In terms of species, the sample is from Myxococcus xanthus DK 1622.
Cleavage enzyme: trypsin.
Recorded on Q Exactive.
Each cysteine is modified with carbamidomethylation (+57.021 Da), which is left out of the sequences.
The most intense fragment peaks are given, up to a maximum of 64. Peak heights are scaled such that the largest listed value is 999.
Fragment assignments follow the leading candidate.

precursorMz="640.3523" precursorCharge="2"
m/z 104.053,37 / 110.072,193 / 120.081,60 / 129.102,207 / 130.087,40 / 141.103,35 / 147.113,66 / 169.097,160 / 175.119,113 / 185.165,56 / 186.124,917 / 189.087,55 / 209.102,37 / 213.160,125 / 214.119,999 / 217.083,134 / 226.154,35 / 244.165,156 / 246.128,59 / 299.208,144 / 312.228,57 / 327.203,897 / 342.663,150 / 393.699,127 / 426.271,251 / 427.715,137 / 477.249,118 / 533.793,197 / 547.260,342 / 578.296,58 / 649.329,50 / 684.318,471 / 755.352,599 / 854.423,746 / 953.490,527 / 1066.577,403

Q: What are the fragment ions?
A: 175.119 y1, 547.260 y5, 684.318 y6, 342.663 y6(2+), 755.352 y7, 854.423 y8, 427.715 y8(2+), 953.490 y9, 477.249 y9(2+), 1066.577 y10, 533.793 y10(2+), 214.119 b2, 327.203 b3, 426.271 b4, 186.124 a2, 299.208 a3, 185.165 int VL-CO, 209.102 int AH, 213.160 int VL, 312.228 int VLV, 110.072 H immonium

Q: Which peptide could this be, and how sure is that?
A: NVLVVAHGNSNR
Probability: 0.90

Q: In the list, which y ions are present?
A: y1, y5, y6, y7, y8, y9 and y10.

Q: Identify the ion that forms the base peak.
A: That peak, m/z 214.119, is b2: the first 2 residues (NV), charge 1+.

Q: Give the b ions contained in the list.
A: b2, b3 and b4.